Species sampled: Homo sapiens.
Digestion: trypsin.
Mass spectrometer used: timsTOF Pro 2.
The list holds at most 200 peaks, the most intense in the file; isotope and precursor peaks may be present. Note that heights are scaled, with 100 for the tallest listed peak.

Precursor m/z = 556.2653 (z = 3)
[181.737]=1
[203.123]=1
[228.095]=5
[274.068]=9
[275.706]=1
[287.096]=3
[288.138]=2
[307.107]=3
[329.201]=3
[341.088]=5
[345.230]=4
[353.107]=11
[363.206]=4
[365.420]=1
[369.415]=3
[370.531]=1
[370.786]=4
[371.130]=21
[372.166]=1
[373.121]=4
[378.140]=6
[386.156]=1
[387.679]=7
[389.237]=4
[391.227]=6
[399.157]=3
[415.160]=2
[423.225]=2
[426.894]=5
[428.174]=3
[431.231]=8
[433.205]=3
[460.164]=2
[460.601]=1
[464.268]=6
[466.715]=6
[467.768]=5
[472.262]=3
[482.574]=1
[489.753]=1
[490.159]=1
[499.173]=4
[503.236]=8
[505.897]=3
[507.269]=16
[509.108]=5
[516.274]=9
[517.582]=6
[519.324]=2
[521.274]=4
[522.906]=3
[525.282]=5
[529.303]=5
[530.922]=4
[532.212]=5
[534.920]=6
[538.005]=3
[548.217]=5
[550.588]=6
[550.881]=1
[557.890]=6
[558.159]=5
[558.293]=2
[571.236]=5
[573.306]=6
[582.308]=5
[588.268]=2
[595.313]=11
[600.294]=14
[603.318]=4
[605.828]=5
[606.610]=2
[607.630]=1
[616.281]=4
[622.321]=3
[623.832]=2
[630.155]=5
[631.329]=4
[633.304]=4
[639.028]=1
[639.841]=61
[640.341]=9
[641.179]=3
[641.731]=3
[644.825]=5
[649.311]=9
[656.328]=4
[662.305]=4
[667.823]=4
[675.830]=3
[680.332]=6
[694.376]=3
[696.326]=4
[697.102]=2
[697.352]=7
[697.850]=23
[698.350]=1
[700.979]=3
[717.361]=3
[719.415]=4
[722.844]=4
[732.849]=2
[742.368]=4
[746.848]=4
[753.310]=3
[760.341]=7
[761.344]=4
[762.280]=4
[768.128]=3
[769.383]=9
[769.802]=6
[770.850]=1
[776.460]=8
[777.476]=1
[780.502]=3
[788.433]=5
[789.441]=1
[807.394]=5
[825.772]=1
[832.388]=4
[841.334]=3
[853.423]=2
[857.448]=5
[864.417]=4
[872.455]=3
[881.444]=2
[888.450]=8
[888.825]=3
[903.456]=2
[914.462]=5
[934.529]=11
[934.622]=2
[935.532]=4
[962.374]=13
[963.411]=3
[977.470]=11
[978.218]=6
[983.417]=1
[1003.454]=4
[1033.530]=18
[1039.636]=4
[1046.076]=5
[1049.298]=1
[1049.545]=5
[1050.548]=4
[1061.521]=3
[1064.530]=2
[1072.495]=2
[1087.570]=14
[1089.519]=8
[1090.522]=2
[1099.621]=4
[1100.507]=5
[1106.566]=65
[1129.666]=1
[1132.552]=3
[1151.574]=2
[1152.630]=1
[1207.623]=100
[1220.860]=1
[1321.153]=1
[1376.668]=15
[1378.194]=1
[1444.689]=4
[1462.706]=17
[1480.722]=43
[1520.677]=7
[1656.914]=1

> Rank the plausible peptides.
EGSDATGDGTKEKPFK
Chance of being right: 0.99

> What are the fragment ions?
391.23 y3 | 460.16 b5 | 467.77 y8++ | 516.27 y9-H2O++ | 519.32 y4 | 525.28 y9++ | 550.59 precursor-NH3+++ | 595.31 y11-H2O++ | 631.33 y12-NH3++ | 639.84 y12++ | 640.34 y12++ iso1 | 697.35 y13++ | 769.38 y15++ | 776.46 y6 | 934.53 y8 | 935.53 y8 iso1 | 1049.55 y9 | 1050.55 y9 iso1 | 1106.57 y10 | 1207.62 y11 | 1376.67 y13-NH3 | 1462.71 y14-H2O | 1480.72 y14 | 1520.68 b15

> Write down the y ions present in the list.
y3, y4, y6, y8, y9, y10, y11, y12, y13, y14 and y15.